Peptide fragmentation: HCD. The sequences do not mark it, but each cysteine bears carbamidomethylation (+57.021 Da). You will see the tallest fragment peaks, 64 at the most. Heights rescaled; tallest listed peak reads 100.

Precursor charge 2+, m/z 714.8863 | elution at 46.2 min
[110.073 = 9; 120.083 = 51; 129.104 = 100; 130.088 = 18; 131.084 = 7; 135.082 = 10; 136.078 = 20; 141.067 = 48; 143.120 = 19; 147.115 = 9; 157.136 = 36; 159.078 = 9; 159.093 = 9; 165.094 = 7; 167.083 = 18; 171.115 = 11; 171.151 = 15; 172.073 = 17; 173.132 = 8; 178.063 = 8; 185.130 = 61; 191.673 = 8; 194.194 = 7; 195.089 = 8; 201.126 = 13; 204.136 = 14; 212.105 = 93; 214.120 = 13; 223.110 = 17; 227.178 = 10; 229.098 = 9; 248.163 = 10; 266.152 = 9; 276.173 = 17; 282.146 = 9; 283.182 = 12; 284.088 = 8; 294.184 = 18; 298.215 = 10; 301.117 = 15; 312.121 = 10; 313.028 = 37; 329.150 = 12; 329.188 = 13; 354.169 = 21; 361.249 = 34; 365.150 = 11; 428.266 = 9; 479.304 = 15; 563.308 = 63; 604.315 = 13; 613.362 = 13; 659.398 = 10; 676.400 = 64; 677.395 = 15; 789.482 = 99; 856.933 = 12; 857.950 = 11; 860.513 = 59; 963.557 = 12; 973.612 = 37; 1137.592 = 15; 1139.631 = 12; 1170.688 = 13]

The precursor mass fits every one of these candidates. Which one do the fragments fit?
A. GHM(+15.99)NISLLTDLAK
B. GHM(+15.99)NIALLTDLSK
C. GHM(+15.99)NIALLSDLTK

Choice C (GHM(+15.99)NIALLSDLTK). For the b and y ions, the match counts are 4 for A, 7 for B and 9 for C.

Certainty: very strong, 99%
Peak identities: 110.073: immonium H, 129.104: y1-H2O, 130.088: y1-NH3, 147.115: y1, 195.089: b2, 248.163: y2, 298.215: internal IAL, 361.249: y3, 563.308: y5, 676.400: y6, 789.482: y7, 860.513: y8, 973.612: y9, 1170.688: y11-CH4SO